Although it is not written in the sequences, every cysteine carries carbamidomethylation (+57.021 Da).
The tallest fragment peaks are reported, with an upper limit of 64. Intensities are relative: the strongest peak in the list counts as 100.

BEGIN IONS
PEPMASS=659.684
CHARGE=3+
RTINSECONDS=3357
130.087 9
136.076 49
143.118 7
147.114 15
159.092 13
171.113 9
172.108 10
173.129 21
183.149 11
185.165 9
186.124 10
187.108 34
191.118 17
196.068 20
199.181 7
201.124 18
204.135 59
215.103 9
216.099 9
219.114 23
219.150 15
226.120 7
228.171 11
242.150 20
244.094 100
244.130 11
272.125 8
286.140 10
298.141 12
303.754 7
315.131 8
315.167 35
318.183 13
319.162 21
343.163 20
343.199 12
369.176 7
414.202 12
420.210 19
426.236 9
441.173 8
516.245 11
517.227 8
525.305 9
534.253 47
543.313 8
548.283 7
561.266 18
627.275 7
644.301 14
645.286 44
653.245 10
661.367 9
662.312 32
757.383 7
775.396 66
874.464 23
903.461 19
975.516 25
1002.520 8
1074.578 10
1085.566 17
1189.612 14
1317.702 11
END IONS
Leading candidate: AGDVAFVKDVTVLQNTDGK - 99%
PTMs: none | Chemical formula: C86H141N23O30 | Calculated mass: 1976.0215 Da | Bond coverage: 16 of 18 | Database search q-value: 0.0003 | Species: Equus caballus | Neutral mass: 1976.030 Da | Residues whose order the peaks leave open: A1-D3
Interpreted peaks:
m/z 130.087: y1-17
m/z 143.118: int VA-28
m/z 147.114: y1
m/z 171.113: int VA
m/z 173.129: int VT-28
m/z 186.124: y2-18
m/z 187.108: y2-17
m/z 191.118: int AF-28
m/z 201.124: int VT
m/z 204.135: y2
m/z 215.103: int DV
m/z 216.099: a3
m/z 219.114: int AF
m/z 228.171: int VK
m/z 242.150: int LQ
m/z 244.094: b3
m/z 244.130: int KD
m/z 272.125: int GDV
m/z 286.140: int DVA
m/z 315.167: a4
m/z 318.183: int VAF
m/z 319.162: y3
m/z 343.163: b4
m/z 343.199: int VKD
m/z 414.202: b5
m/z 420.210: y4
m/z 516.245: y5-18
m/z 517.227: y5-17
m/z 534.253: y5
m/z 561.266: b6
m/z 644.301: y6-18
m/z 645.286: y6-17
m/z 662.312: y6
m/z 757.383: y7-18
m/z 775.396: y7
m/z 874.464: y8
m/z 903.461: b9
m/z 975.516: y9
m/z 1002.520: b10
m/z 1074.578: y10
m/z 1085.566: b11-18
m/z 1189.612: y11
m/z 1317.702: y12

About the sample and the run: This one is from Equus caballus. nanoLC C18 90-min gradient, Q Exactive HF data-dependent top-16 HCD, label-free quantification. The sample: material: dental pulp of cheek tooth; extract: guanidine hydrochloride extract. Proteins were cut into peptides with trypsin. Note that the instrument was Q Exactive HF.